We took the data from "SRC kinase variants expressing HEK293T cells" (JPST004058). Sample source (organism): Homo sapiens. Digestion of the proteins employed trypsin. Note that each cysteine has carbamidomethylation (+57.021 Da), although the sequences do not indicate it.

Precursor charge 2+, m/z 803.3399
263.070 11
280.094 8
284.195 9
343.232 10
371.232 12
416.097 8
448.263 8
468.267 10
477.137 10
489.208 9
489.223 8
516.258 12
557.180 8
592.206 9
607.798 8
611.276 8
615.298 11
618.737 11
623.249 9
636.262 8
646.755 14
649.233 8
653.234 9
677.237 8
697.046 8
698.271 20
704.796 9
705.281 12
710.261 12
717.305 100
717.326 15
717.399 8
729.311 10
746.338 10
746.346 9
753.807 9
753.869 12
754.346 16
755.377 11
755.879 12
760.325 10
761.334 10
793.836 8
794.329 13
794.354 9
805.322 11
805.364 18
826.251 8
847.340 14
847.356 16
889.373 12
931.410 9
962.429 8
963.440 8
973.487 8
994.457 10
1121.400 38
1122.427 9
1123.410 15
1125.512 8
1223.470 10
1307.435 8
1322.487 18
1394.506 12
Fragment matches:
mz,ion
489.208,y3 +Y(ph)VK
717.305,y5 +PM
1121.400,y8 +CDE
1322.487,y10 +SN
753.807,y12(2+) +LA
284.195,b3 +VLA
371.232,b4 +S
760.325,b7 +NCD
889.373,b8 +E
653.234,y10-17(2+)
343.232,a4
754.346,precursor-98(2+)
794.329,precursor-18(2+)
477.137,int SNCD
Proposed peptides:
1) VLASNCDEPMY(ph)VK (confident, 99%)
Modifications: phosphorylation on Y11
Theoretical neutral mass: 1604.6616 Da
Error: +2.3 ppm
Backbone bonds with an ion: 7 of 12
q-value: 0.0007
Protein: Small ribosomal subunit protein eS12 (RPS12, P25398)
Residues: 51-63
Residues the ladder does not order: L2-A3, C6-D7, P9-M10, Y11-K13